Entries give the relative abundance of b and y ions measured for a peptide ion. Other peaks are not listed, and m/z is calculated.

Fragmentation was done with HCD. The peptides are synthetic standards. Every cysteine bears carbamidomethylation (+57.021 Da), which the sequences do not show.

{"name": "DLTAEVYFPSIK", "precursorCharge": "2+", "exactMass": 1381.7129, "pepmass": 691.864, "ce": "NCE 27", "peakList": {"147.113": [80, "y1"],"229.118": [539, "b2"],"260.197": [30, "y2"],"330.166": [380, "b3"],"347.229": [50, "y3"],"377.710": [10, "y6^2"],"401.203": [190, "b4"],"427.245": [20, "y7^2"],"444.282": [789, "y4"],"491.766": [20, "y8^2"],"527.284": [10, "y9^2"],"530.246": [270, "b5"],"577.808": [70, "y10^2"],"591.350": [440, "y5"],"629.314": [150, "b6"],"754.413": [999, "y6"],"792.377": [60, "b7"],"853.482": [789, "y7"],"939.446": [40, "b8"],"982.524": [919, "y8"],"1053.562": [639, "y9"],"1154.609": [460, "y10"]}}

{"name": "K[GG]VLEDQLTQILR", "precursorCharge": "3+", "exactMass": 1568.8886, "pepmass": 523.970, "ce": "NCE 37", "peakList": {"175.119": [260, "y1"],"288.203": [130, "y2"],"315.700": [20, "y5^2"],"342.214": [120, "b2"],"350.187": [40, "b5^2"],"401.287": [240, "y3"],"455.298": [130, "b3"],"529.346": [380, "y4"],"584.340": [90, "b4"],"630.393": [999, "y5"],"699.367": [130, "b5"],"743.477": [220, "y6"],"827.426": [170, "b6"],"940.510": [30, "b7"]}}

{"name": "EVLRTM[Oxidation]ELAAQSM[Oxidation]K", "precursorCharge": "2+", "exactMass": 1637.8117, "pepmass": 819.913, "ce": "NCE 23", "peakList": {"147.113": [178, "y1"],"294.148": [392, "y2"],"381.180": [999, "y3"],"509.239": [464, "y4"],"530.279": [285, "b9^2"],"580.276": [606, "y5"],"651.313": [464, "y6"],"673.343": [250, "b12^2"],"746.387": [392, "b6"],"746.860": [321, "b13^2"],"755.392": [749, "y13^2"],"764.397": [321, "y7"],"988.513": [642, "b8"],"1059.550": [856, "b9"],"1130.587": [785, "b10"],"1258.646": [856, "b11"]}}

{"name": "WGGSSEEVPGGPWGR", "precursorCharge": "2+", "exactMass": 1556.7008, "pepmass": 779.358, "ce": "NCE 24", "peakList": {"175.119": [10, "y1"],"232.140": [30, "y2"],"244.108": [20, "b2"],"301.130": [20, "b3"],"388.162": [30, "b4"],"515.273": [20, "y4"],"572.294": [20, "y5"],"604.236": [20, "b6"],"629.315": [30, "y6"],"726.368": [999, "y7"],"733.279": [60, "b7"],"825.437": [110, "y8"],"832.347": [250, "b8"],"954.479": [70, "y9"],"1043.443": [10, "b11"],"1083.522": [50, "y10"],"1170.554": [50, "y11"],"1257.586": [20, "y12"],"1314.607": [30, "y13"],"1371.629": [30, "y14"]}}